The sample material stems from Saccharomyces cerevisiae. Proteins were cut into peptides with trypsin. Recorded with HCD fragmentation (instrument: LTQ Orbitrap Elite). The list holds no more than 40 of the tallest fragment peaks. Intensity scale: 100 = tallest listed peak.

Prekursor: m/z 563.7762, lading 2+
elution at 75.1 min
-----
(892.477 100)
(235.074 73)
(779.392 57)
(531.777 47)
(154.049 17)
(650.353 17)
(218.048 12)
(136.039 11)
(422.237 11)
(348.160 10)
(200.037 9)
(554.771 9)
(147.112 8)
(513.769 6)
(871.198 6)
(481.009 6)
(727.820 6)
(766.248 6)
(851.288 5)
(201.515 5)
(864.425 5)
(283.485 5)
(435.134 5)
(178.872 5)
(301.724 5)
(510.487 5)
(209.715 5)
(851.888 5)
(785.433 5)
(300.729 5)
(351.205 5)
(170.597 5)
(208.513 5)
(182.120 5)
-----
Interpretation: SM(ox)IEK(succ)AGFK
Conf.: 0.99
Modified residues: oxidation on M2 and succinylation on K5 | Elemental formula: C49H79N11O17S | Monoisotopic mass: 1125.5376 Da | Error: +0.2 ppm | Backbone bonds with an ion: 6 of 8 | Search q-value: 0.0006 | Precursor neutral mass: 1125.538 Da
Ions assigned:
ion	m/z
y1	147.112
b2	235.074
b3	348.160
y3	351.205
y4	422.237
precursor-CH4SO++	531.777
precursor-H2O++	554.771
y5	650.353
y6	779.392
y7	892.477